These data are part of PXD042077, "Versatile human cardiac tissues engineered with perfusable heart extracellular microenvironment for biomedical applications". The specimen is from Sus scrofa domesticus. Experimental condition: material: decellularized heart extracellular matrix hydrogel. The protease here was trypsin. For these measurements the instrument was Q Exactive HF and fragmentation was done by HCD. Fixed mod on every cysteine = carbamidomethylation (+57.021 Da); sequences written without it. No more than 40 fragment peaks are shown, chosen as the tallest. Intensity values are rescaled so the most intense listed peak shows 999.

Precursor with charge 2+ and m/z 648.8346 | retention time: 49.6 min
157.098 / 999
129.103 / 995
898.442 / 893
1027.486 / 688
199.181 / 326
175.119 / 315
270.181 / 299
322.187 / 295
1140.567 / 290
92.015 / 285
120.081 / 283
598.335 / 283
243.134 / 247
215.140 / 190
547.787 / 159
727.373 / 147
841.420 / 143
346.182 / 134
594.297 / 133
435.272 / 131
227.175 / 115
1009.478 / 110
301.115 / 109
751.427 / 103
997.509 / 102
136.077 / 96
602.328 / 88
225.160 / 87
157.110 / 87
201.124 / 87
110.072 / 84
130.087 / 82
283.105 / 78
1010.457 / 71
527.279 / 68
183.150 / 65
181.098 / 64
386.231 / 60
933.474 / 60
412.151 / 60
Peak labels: {"imm(F)": 120.081, "a1": 129.103, "imm(Y)": 136.077, "b1": 157.098, "y1-H2O": 157.110, "y1": 175.119, "IE-CO internal": 215.140, "IE internal": 243.134, "b2": 270.181, "EGN-H2O internal": 283.105, "EGN internal": 301.115, "y2": 322.187, "y3": 435.272, "y4": 598.335, "y5": 727.373, "y6": 841.420, "y7": 898.442, "y8-H2O": 1009.478, "y8-NH3": 1010.457, "y8": 1027.486, "y9": 1140.567}
Proposed peptides:
1. [Carbamyl]-LIEGNEYIFR - tentative, 45%
2. [Carbamyl]-LLEGNEYIFR - tentative, 45%
Leucine and isoleucine cannot be told apart here.